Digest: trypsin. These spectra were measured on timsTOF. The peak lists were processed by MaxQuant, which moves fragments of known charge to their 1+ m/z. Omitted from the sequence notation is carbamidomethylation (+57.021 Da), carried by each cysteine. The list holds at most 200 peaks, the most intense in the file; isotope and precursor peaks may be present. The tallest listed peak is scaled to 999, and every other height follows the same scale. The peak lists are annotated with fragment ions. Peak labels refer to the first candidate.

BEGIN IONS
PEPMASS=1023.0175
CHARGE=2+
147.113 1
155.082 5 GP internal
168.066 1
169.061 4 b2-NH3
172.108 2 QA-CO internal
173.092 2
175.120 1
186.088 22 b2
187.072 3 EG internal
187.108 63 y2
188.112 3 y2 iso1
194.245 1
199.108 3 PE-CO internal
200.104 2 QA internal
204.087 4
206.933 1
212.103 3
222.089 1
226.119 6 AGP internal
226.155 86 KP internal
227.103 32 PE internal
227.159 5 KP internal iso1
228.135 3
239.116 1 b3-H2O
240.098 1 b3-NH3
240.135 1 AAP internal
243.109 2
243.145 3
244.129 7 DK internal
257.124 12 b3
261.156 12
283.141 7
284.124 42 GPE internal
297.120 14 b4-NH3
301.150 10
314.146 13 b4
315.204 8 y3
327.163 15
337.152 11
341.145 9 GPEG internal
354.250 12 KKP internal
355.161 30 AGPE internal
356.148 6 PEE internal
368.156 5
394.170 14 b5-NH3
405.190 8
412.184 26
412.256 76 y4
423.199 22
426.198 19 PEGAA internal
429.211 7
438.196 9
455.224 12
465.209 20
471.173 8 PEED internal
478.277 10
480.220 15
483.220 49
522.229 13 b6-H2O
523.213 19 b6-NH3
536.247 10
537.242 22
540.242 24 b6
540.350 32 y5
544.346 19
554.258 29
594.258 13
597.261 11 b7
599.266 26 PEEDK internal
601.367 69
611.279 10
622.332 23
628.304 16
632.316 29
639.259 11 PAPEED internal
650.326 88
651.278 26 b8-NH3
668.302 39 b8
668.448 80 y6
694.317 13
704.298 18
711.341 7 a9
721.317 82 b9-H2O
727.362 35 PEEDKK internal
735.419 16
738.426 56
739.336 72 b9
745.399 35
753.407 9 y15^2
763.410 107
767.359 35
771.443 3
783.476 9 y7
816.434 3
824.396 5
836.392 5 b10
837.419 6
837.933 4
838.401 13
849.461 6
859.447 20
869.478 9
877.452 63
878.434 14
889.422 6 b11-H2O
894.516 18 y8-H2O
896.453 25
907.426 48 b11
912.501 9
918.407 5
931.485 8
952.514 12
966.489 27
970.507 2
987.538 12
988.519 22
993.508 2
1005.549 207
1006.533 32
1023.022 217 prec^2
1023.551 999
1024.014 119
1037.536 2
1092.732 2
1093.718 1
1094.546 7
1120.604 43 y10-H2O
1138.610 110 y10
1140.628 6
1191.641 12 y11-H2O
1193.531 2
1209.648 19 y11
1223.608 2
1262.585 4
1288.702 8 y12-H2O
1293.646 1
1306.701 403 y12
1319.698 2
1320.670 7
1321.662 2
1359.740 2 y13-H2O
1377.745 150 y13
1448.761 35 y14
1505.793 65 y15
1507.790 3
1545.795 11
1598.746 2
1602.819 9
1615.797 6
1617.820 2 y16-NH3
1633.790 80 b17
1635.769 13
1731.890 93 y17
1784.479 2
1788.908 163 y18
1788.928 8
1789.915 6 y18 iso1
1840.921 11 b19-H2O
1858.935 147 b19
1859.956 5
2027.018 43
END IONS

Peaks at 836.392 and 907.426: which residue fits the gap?
The gap comes to 71.034. The residue that fits is alanine (A), residue mass 71.037.

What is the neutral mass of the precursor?
2044.020 Da, calculated as (m/z − 1.00728) × 2.

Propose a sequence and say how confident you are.
GQAGPEGAAPAPEEDKKPKPA
Conf.: 99%

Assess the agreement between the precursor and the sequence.
Calculated m/z 1023.0185 implies an error of -1.0 ppm.

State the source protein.
Hypoxia up-regulated protein 1 (Hyou1, Q9JKR6), residues 670 to 690.

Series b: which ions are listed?
b2, b3, b4, b6, b7, b8, b9, b10, b11, b17 and b19.

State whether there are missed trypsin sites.
Yes, 1: after K16.